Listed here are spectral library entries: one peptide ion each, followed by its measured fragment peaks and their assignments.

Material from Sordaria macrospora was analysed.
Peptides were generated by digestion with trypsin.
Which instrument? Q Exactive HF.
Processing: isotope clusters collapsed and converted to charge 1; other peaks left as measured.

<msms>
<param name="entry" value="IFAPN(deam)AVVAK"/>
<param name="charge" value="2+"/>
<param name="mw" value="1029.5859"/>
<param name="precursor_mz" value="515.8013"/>
<peak_mz>72.082 74.061 84.045 84.081 86.097 87.056 88.040 101.072 102.056 104.054 110.072 115.087 120.081 128.107 129.103 130.066 130.087 131.118 136.076 141.066 141.103 143.118 147.077 147.113 155.118 157.061 157.134 158.093 159.077 159.093 169.098 169.134 171.114 173.093 173.129 175.120 183.077 183.114 183.150 185.093 185.130 185.165 187.072 187.107 187.145 191.119 197.129 199.110 199.182 200.104 201.124 211.145 213.087 213.160 215.140 216.099 217.138 218.151 227.103 229.118 230.116 233.165 242.150 244.166 261.160 271.179 272.173 284.125 286.140 288.204 304.155 317.219 324.231 332.199 355.160 355.200 379.203 383.192 426.241 452.289 454.226 482.265 487.328 489.248 507.259 535.323 553.302 588.320 602.351 606.311 619.276 620.347 689.406 699.408 717.351 733.432 770.444 817.468 830.484 917.511</peak_mz>
<h>0.202 0.048 0.073 0.107 1.000 0.033 0.027 0.111 0.050 0.028 0.061 0.034 0.339 0.021 0.192 0.021 0.096 0.023 0.175 0.029 0.026 0.029 0.020 0.177 0.020 0.020 0.043 0.047 0.047 0.068 0.026 0.031 0.027 0.026 0.501 0.183 0.026 0.029 0.175 0.022 0.027 0.100 0.056 0.038 0.025 0.021 0.025 0.024 0.044 0.035 0.142 0.116 0.035 0.043 0.029 0.023 0.028 0.074 0.019 0.035 0.023 0.394 0.039 0.065 0.346 0.030 0.044 0.082 0.043 0.100 0.024 0.076 0.021 0.035 0.021 0.030 0.032 0.090 0.040 0.023 0.064 0.048 0.050 0.054 0.037 0.023 0.051 0.028 0.062 0.031 0.026 0.175 0.021 0.382 0.025 0.111 0.177 0.024 0.468 0.043</h>
<ann>"imm V" "" "" "imm K-NH3" "imm L/I" "" "" "" "" "" "" "" "imm F" "" "y1-H2O" "" "y1-NH3" "" "" "" "int. AP-CO" "int. AV-CO" "" "y1" "" "" "" "" "int. N(deam)A-CO" "" "int. AP" "" "int. AV" "" "" "" "" "" "" "int. PN(deam)-CO" "" "" "int. N(deam)A" "" "" "" "" "" "" "" "y2-NH3" "" "int. PN(deam)" "" "" "" "" "y2" "" "" "" "a2" "" "y5²⁺" "b2" "" "" "int. APN(deam)" "int. N(deam)AV" "" "" "y3" "" "b3" "int. APN(deam)A" "" "" "int. PN(deam)AV" "" "" "" "int. PN(deam)AVV" "y5" "" "" "" "int. PN(deam)AVVA" "" "y6" "" "" "" "" "y7" "" "" "y8" "" "" "y9"</ann>
</msms>
Match confidence: near certain

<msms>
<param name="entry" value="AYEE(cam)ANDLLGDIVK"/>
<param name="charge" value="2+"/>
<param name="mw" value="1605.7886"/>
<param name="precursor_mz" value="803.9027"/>
<peak_mz>120.081 129.103 130.066 130.087 136.076 147.113 159.077 159.092 166.061 171.113 175.119 181.097 183.113 195.077 197.129 199.108 201.124 207.113 213.087 215.139 219.150 229.119 235.107 241.082 243.079 246.182 252.134 255.081 270.109 286.140 288.121 293.113 298.104 301.116 310.159 316.113 338.154 343.162 359.265 361.183 364.151 369.138 376.151 385.207 387.151 399.183 426.218 438.217 474.289 479.177 514.217 525.234 531.316 534.266 550.214 562.250 577.240 577.335 577.821 598.212 639.845 640.340 643.255 644.401 646.390 675.338 690.343 741.365 745.452 757.483 872.505 881.422 901.545 929.531 966.491 982.483 983.505 986.554 988.534 1016.576 1040.543 1044.564 1057.590 1059.582 1064.546 1095.543 1153.623 1166.571 1168.595 1243.653 1250.688 1251.665 1267.627 1268.614 1355.680 1364.660 1372.695 1408.729 1408.750 1832.964</peak_mz>
<h>0.144 0.095 0.045 0.117 0.658 0.193 0.275 0.135 0.055 0.114 0.210 0.073 0.050 0.081 0.028 0.147 0.076 1.000 0.030 0.242 0.044 0.078 0.504 0.027 0.053 0.152 0.155 0.093 0.085 0.118 0.089 0.072 0.332 0.070 0.093 0.179 0.453 0.052 0.137 0.030 0.184 0.107 0.061 0.039 0.048 0.193 0.027 0.427 0.065 0.124 0.058 0.030 0.525 0.024 0.090 0.046 0.145 0.052 0.060 0.083 0.027 0.027 0.068 0.338 0.027 0.077 0.206 0.025 0.050 0.238 0.207 0.031 0.211 0.052 0.260 0.071 0.029 0.376 0.025 0.293 0.026 0.052 0.613 0.076 0.051 0.128 0.029 0.161 0.082 0.152 0.417 0.092 0.086 0.053 0.025 0.364 0.186 0.047 0.107 0.100</h>
<ann>"" "y1-H2O" "" "y1-NH3" "imm Y" "y1" "" "" "" "int. LG" "" "" "" "" "" "" "int. DL-CO" "a2" "" "" "" "int. DL" "b2" "" "" "y2" "" "" "" "int. LGD" "int. EE(cam)-CO" "int. YE" "int. EE(cam)-H2O" "int. AND" "" "int. EE(cam)" "" "int. NDL" "y3" "" "b3" "" "" "int. GDIV" "int. EE(cam)A" "" "" "" "y4" "int. YEE(cam)" "" "" "y5" "" "b4" "" "" "" "" "" "" "" "" "y6" "" "" "" "" "" "y7" "y8" "" "" "" "" "" "" "y9" "" "" "" "" "y10" "" "" "" "" "" "" "y11" "" "" "" "" "y12-NH3" "" "y12" "" "" ""</ann>
</msms>
Match confidence: very likely